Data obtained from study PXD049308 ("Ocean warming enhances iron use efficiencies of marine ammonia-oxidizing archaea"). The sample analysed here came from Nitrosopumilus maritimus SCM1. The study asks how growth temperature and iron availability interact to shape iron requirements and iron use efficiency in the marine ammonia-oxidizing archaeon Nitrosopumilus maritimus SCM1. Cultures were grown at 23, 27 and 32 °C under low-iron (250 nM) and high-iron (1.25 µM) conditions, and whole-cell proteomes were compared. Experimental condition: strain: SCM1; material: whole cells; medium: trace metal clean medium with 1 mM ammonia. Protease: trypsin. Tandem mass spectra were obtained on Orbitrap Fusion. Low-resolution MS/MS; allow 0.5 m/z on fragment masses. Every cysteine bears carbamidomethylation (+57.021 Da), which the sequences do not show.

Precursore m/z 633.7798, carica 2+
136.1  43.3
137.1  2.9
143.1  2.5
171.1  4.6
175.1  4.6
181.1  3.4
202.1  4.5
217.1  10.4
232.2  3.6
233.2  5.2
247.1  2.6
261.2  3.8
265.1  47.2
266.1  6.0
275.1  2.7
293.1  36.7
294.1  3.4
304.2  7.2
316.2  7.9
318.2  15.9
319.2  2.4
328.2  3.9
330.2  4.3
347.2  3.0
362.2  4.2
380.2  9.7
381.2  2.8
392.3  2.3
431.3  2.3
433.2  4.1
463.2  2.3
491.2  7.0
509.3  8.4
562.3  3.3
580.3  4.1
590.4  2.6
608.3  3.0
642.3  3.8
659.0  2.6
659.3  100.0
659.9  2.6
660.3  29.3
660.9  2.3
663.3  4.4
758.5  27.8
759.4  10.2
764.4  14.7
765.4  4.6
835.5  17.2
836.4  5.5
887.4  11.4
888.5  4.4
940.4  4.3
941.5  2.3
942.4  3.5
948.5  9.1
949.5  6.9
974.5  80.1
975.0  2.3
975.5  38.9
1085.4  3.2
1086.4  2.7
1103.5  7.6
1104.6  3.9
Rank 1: YESEVPEEER
Estimated confidence: near certain, 99%
PTMs: none | Molecular formula: C53H79N13O23 | Calculated monoisotopic mass: 1265.5412 Da | Bond coverage: 9 of 9 | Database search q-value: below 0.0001 | From protein: Uncharacterized protein (Nmar_0046, A9A537) | Protein's organism: Nitrosopumilus maritimus | Measured neutral mass: 1265.545 Da | Residues whose order the peaks leave open: none
Marked peaks: 175.1 is y1 | 304.2 is y2 | 433.2 is y3 | 562.3 is y4 | 659.3 is y5 | 330.2 is y5++ | 758.5 is y6 | 887.4 is y7 | 974.5 is y8 | 1103.5 is y9 | 293.1 is b2 | 380.2 is b3 | 509.3 is b4 | 608.3 is b5 | 642.3 is y5-NH3 | 1085.4 is y9-H2O | 275.1 is b2-H2O | 362.2 is b3-H2O | 491.2 is b4-H2O | 590.4 is b5-H2O | 265.1 is a2 | 580.3 is a5 | 381.2 is b3 isotope | 759.4 is y6 isotope | 888.5 is y7 isotope | 1104.6 is y9 isotope